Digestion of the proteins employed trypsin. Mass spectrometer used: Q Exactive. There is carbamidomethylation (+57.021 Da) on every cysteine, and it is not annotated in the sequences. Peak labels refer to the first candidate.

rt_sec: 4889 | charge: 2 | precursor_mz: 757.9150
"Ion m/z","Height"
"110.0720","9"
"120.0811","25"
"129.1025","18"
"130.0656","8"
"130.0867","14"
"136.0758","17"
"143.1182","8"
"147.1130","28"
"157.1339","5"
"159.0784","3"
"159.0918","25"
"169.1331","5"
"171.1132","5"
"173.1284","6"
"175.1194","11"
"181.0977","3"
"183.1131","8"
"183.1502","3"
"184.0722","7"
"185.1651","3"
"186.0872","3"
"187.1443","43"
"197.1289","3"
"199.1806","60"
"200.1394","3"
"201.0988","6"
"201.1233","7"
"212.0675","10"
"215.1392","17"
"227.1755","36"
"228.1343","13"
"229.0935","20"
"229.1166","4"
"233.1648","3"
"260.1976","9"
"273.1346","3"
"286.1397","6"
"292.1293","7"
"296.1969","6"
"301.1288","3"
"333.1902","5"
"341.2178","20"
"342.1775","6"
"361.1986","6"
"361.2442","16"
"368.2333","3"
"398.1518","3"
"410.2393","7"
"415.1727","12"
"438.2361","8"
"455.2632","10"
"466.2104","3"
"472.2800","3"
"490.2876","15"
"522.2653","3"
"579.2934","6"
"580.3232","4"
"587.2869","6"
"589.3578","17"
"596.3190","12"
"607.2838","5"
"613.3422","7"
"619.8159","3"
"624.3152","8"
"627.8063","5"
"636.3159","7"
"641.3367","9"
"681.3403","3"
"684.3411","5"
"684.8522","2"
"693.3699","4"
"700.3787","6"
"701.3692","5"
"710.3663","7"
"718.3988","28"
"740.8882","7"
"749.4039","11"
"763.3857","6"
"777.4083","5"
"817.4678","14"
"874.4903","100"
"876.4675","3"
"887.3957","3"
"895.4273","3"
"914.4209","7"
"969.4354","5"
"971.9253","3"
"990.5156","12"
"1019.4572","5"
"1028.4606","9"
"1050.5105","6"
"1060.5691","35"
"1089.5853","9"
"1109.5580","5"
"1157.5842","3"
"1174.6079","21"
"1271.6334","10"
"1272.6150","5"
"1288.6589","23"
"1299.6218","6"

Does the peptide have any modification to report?
No.

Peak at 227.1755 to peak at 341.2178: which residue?
The observed gap, 114.0423, agrees with the residue mass of asparagine (N), 114.0429.

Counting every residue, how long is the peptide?
13 residues long.

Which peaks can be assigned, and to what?
y1 +K 147.11
y2 +I 260.20
y3 +T 361.24
y4 +E 490.29
y5 +V 589.36
y6 +E 718.40
y7 +V 817.47
y8 +G 874.49
y9 +W 1060.57
y10 +N 1174.61
y11 +N 1288.66
y12++ +L 701.37
b2 +LL 227.18
b3 +N 341.22
b4 +N 455.26
b5 +W 641.34
y1-H2O 129.10
y1-NH3 130.09
y4-H2O 472.28
y10-NH3 1157.58
y10-NH3++ 579.29
y11-NH3 1271.63
y11-NH3++ 636.32
b4-NH3 438.24
b5-NH3 624.32
b6-NH3 681.34
a2 199.18
a5 613.34
parent-NH3++ 749.40
TI-CO internal 187.14
TI-H2O internal 197.13
LN-CO internal 200.14
NN-CO internal 201.10
VE-CO internal 201.12
TI internal 215.14
LN internal 228.13
NN internal 229.09
VE internal 229.12
NW-CO internal 273.13
GVE internal 286.14
NW internal 301.13
LNN internal 342.18
NNW internal 415.17
imm(W) 159.09

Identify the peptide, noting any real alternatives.
LLNNWGVEVETIK (confidence 99%)

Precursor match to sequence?
The deviation from the calculated m/z of 757.9143 is +0.9 ppm.

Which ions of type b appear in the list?
b2, b3, b4 and b5.

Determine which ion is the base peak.
The peak at m/z 874.4903 belongs to y8, i.e. the last 8 residues (GVEVETIK), charge 1+.